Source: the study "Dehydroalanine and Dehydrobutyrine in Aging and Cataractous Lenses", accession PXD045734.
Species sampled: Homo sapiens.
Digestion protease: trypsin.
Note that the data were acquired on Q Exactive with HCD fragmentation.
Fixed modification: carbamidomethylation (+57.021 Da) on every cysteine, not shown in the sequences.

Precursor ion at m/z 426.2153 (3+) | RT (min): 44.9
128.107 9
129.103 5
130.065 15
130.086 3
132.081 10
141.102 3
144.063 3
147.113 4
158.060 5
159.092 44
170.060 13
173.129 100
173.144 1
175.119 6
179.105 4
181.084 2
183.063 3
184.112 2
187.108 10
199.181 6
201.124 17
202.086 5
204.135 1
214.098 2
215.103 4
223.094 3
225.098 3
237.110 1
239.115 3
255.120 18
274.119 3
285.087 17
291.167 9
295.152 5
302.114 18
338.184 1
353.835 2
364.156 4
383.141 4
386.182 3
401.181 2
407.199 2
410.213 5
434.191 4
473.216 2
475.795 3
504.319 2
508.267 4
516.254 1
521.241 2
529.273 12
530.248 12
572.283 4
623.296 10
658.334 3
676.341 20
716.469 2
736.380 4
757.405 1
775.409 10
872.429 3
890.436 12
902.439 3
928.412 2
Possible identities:
#1 SIWDVFTHSGK (confidence 99%)
Modifications: none | Share of listed intensity explained: 62% | Bonds covered: 8 of 10 | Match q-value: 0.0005 | Order not fixed by the main ion series: S1-I2, T7-H8
Peak identities:
128.107 9 ?
129.103 5 y(1)-H2O+
130.065 15 ?
130.086 3 y(1)-NH3+
132.081 10 ?
141.102 3 ?
144.063 3 ?
147.113 4 y(1)+
158.060 5 ?
159.092 44 immonium W
170.060 13 ?
173.129 100 a(2)+
173.144 1 ?
175.119 6 ?
179.105 4 ?
181.084 2 ?
183.063 3 ?
184.112 2 ?
187.108 10 y(2)-NH3+
199.181 6 ?
201.124 17 b(2)+
202.086 5 ?
204.135 1 y(2)+
214.098 2 ?
215.103 4 DV internal
223.094 3 ?
225.098 3 HS internal
237.110 1 ?
239.115 3 TH internal
255.120 18 ?
274.119 3 WD-CO internal
285.087 17 ?
291.167 9 y(3)+
295.152 5 ?
302.114 18 WD internal
338.184 1 ?
353.835 2 ?
364.156 4 ?
383.141 4 ?
386.182 3 FTH internal
401.181 2 WDV internal
407.199 2 ?
410.213 5 y(4)-H2O+
434.191 4 ?
473.216 2 FTHS internal
475.795 3 ?
504.319 2 ?
508.267 4 ?
516.254 1 ?
521.241 2 ?
529.273 12 y(5)+
530.248 12 y(9)-NH3++
572.283 4 ?
623.296 10 ?
658.334 3 y(6)-H2O+
676.341 20 y(6)+
716.469 2 ?
736.380 4 ?
757.405 1 y(7)-H2O+
775.409 10 y(7)+
872.429 3 y(8)-H2O+
890.436 12 y(8)+
902.439 3 ?
928.412 2 ?